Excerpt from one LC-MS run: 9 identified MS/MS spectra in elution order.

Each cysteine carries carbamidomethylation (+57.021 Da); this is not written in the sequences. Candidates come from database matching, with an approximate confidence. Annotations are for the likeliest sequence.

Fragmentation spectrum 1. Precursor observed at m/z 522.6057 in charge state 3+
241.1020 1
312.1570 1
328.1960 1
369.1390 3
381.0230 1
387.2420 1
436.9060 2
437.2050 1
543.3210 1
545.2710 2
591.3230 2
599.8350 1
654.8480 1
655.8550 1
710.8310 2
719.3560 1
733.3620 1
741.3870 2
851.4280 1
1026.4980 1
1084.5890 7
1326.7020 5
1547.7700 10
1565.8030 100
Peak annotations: 741.3870 y6+; 1084.5890 y9+ +SKQ; 1326.7020 y11+ +EI; 369.1390 b3+ +[Gln->pyro-Glu]-QQE; 851.4280 y7-H2O+; 654.8480 y11-H2O++; 719.3560 y12-NH3++
Putative peptide: [Gln->pyro-Glu]-QQEISKQAEHKEK
ID confidence: highly likely, 90%
Modified residues: cyclisation to pyroglutamate on the N-terminus

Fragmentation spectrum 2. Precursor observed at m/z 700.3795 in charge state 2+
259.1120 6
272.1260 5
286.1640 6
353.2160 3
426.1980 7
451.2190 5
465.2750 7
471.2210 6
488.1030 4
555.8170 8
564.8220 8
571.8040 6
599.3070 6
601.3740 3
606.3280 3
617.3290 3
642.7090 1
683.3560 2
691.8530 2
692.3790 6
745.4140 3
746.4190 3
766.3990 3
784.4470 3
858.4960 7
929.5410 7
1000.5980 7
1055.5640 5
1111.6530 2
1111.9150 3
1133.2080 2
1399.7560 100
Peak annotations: 617.3290 y6+; 745.4140 y7+ +K; 858.4960 y8+ +L; 929.5410 y9+ +A; 465.2750 y9++; 1000.5980 y10+ +A; 564.8220 y11++ +Q; 272.1260 b3+ +AAE; 471.2210 b5+ +QA; 599.3070 y6-H2O+; 555.8170 y11-H2O++; 766.3990 b8-NH3+; 1399.7560 parent+
Putative peptide: AAEQAALKEAQAAK
ID confidence: highly likely, 90%
Modified residues: none

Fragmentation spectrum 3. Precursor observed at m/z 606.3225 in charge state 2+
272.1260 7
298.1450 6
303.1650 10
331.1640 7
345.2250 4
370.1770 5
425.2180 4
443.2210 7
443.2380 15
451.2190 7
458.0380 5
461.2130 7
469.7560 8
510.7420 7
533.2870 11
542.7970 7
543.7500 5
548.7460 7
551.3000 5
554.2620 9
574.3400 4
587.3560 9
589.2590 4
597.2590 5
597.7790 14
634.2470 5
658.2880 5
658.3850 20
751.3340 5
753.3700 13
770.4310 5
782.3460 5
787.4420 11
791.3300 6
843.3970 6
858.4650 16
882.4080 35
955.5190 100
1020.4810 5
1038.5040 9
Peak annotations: 345.2250 y3+ +VAR; 587.3560 y5+ +LE; 658.3850 y6+ +A; 787.4420 y7+ +E; 858.4650 y8+ +A; 955.5190 y9+ +P; 425.2180 b5+; 554.2620 b6+ +E; 469.7560 y9-NH3++; 533.2870 y10-H2O++; 1020.4810 b11-NH3+; 272.1260 internal-AEA
Putative peptide: AGQPAEALEVAR
ID confidence: almost certain, 99%
Modified residues: none
Apparently also in the isolation window: SSGVEFYGPNR (2+, m/z 606.78): 331.1640 b4+; 443.2380 y4+; 753.3700 y6+; 1038.5040 y9+

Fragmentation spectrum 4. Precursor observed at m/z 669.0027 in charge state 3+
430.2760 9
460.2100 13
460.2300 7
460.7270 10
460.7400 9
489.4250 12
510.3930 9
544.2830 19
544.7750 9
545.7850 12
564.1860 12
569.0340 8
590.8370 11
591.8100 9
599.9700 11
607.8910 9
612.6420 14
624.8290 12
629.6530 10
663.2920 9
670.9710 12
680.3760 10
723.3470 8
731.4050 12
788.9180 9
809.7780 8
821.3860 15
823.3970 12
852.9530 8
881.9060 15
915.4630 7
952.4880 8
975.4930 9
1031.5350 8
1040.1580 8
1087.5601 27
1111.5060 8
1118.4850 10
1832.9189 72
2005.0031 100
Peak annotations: 821.3860 y7+; 1031.5350 y9+ +LP; 680.3760 y12++ +LSK; 1832.9189 y17+; 952.4880 y18++ +A; 1087.5601 b11+; 544.2830 b11++; 2005.0031 parent+
Putative peptide: TAEGADTLSKLPPSNAYNR
ID confidence: highly likely, 90%
Modified residues: none

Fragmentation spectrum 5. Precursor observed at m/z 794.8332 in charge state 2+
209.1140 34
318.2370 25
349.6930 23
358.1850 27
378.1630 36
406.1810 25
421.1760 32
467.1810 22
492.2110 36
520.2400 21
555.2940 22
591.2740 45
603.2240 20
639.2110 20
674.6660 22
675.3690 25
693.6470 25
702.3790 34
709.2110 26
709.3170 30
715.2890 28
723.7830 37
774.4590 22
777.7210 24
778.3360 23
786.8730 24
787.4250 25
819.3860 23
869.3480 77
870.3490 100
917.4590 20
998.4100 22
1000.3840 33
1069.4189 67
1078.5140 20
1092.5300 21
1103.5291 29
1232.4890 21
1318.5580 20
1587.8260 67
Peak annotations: 406.1810 y3+ +CAR; 709.3170 y6+ +TMA; 869.3480 y7+ +C; 1069.4189 y9+ +AE; 1232.4890 y10+ +Y; 723.7830 y12++ +VD; 520.2400 b5+; 591.2740 b6+ +A; 715.2890 y12-NH3++; 378.1630 internal-VDY
Putative peptide: AAVDYAECTMACAR
ID confidence: almost certain, 99%
Modified residues: only the fixed ones

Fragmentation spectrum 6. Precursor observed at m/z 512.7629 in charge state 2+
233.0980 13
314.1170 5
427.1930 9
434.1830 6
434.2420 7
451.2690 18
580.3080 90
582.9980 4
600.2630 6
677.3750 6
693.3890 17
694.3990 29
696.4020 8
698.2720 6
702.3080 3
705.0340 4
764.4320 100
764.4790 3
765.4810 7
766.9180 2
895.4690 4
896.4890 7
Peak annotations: 451.2690 y3+ +YIR; 580.3080 y4+ +E; 693.3890 y5+ +L; 764.4320 y6+ +A; 895.4690 y7+ +M; 434.2420 y3-NH3+; 314.1170 b3-H2O+; 427.1930 b4-H2O+; 233.0980 a2+
Putative peptide: EMALEYIR
ID confidence: almost certain, 99%
Modified residues: none

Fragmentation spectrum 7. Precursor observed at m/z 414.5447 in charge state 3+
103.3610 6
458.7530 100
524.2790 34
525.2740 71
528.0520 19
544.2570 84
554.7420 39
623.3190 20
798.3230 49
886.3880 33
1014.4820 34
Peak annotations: 458.7530 y8++; 524.2790 y9++ +M; 798.3230 b8+
Putative peptide: GHMAANTDIRR
ID confidence: highly likely, 90%
Modified residues: none

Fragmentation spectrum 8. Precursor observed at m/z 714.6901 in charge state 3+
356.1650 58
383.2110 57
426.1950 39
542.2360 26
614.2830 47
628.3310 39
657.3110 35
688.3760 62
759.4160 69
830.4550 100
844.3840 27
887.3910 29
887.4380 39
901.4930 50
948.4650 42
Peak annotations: 688.3760 y6+; 759.4160 y7+ +A; 830.4550 y8+ +A; 901.4930 y9+ +A; 628.3310 y13++; 887.3910 b7+; 426.1950 internal-PEGAA
Putative peptide: CLAEWQVPEGAAAAPATLMR
ID confidence: highly likely, 90%
Modified residues: only the fixed ones

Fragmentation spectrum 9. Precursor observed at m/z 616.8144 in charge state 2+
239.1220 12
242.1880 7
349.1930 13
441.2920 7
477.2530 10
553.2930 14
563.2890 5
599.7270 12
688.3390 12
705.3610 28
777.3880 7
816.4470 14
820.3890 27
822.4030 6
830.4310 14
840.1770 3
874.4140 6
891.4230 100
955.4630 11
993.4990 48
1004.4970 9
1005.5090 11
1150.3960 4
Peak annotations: 349.1930 y3+ +AMK; 477.2530 y4+ +Q; 705.3610 y6+ +LD; 820.3890 y7+ +D; 891.4230 y8+ +A; 1004.4970 y9+ +I; 955.4630 b9+; 688.3390 y6-NH3+; 874.4140 y8-NH3+; 1005.5090 y9+ isotope
Putative peptide: DLIADLDQAMK
ID confidence: almost certain, 99%
Modified residues: none

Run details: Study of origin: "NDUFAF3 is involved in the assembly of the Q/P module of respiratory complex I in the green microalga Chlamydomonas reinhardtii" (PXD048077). This sample is of Chlamydomonas reinhardtii origin. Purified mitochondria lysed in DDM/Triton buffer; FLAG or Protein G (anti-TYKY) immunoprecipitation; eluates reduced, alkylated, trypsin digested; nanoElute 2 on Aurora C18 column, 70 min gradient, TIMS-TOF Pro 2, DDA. Enzyme: trypsin. Recorded on Q Exactive.